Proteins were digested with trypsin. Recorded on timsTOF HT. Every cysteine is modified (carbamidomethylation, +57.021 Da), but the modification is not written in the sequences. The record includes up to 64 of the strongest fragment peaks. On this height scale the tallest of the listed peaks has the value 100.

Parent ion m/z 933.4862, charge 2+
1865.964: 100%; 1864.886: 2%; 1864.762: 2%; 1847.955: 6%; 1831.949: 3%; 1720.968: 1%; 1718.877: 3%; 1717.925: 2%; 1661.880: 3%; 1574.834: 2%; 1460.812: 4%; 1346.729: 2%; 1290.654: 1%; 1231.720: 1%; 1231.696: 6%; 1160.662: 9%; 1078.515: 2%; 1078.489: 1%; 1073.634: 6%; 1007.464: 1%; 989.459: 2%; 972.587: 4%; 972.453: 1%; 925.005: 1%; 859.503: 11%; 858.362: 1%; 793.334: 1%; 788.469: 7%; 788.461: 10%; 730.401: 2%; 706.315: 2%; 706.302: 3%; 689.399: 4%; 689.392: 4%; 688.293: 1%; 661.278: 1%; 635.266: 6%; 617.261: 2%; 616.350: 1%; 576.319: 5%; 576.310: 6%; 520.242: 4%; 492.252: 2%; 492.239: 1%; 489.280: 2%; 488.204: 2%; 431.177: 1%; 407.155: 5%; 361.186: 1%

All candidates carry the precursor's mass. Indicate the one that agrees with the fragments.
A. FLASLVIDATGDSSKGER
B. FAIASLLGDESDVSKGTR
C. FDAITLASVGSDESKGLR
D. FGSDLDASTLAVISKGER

The answer is D. Matched b and y ions by option: 7 for A, 1 for B, 2 for C and 24 for D.

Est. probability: 0.99
Peak annotations: 361.186 -> y3+, 407.155 -> b4+, 431.177 -> int SDLD, 489.280 -> y4+, 520.242 -> b5+, 576.310 -> y5+, 616.350 -> y12++, 617.261 -> b6-H2O+, 635.266 -> b6+, 688.293 -> b7-H2O+, 689.392 -> y6+, 706.302 -> b7+, 730.401 -> y14++, 788.461 -> y7+, 793.334 -> b8+, 859.503 -> y8+, 972.587 -> y9+, 989.459 -> b10-H2O+, 1007.464 -> b10+, 1073.634 -> y10+, 1078.515 -> b11+, 1160.662 -> y11+, 1231.696 -> y12+, 1290.654 -> b13+, 1346.729 -> y13+, 1574.834 -> y15+, 1661.880 -> y16+, 1718.877 -> y17+, 1865.964 -> precursor+